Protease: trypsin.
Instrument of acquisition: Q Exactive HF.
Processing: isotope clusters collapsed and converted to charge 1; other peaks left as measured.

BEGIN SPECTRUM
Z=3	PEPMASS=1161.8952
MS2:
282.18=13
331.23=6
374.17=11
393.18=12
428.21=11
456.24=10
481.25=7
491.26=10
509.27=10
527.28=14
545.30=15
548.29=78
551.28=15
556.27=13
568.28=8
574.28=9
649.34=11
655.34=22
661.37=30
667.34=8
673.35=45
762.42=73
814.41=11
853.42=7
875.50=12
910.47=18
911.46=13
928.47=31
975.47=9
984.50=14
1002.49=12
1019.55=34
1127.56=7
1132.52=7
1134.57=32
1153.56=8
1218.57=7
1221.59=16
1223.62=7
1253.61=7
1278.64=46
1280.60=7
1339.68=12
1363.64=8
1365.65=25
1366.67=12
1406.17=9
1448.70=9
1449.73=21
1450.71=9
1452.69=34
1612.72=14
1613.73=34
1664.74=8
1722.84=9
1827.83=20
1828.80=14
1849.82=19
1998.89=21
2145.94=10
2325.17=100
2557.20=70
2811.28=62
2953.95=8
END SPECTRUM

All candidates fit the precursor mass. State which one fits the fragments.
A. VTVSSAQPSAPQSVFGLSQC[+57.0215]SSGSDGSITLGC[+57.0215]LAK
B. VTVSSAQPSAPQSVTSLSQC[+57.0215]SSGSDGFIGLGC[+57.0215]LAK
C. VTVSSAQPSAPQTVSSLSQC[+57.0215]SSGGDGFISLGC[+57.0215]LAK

Best fit: A

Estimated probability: 0.99
Peak identities: y3 (331.23), y4 (491.26), y5 (548.29), y6 (661.37), y7 (762.42), y8 (875.50), y10 (1019.55), y11 (1134.57), y12 (1221.59), y13 (1278.64), y14 (1365.65), y15 (1452.69), y16 (1612.72), y18 (1827.83), y28 (2811.28), y28++ (1406.17), b6 (545.30), b7 (673.35), b10 (928.47), b14 (1339.68), b3-H2O (282.18), b5-H2O (456.24), b6-H2O (527.28), b7-H2O (655.34), b10-H2O (910.47), b10-NH3 (911.46), int(SSAQ) (374.17)